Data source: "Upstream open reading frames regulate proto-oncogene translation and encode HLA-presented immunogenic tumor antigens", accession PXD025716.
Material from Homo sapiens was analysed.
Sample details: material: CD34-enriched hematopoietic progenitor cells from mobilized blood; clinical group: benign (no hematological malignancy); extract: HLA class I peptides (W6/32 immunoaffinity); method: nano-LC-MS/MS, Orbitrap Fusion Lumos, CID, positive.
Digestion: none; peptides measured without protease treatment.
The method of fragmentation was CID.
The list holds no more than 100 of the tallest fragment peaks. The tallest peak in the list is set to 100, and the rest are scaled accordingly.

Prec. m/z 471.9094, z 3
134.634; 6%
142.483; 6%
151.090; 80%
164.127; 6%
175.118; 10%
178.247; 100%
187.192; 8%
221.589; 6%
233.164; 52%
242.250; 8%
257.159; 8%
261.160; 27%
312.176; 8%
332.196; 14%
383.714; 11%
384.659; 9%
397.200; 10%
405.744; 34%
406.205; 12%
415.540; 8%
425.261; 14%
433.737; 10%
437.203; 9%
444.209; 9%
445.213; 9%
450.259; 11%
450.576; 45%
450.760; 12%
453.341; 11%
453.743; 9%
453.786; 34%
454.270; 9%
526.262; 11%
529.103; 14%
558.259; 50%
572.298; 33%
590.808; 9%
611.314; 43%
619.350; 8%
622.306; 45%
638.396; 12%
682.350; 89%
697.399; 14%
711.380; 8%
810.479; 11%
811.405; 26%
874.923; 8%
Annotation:
y1: 175.118
y2: 312.176
y3: 425.261
y4: 572.298
y6^2+: 445.213
y8^2+: 558.259
y9^2+: 622.306
b6: 711.380
y8-CH4SO^2+: 526.262
precursor-CH4SO^3+: 450.576
Interpretation: GIKPEWMM(+15.99)IHR
Probability: 0.95
Formula: C63H100N18O15S2
Calculated monoisotopic mass: 1412.7057 Da
Precursor error: +0.5 ppm
Share of listed intensity explained: 24%
Bond coverage: 8 of 10
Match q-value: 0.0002
Neutral mass: 1412.706 Da
Residues the ladder does not order: G1-I2, P4-E5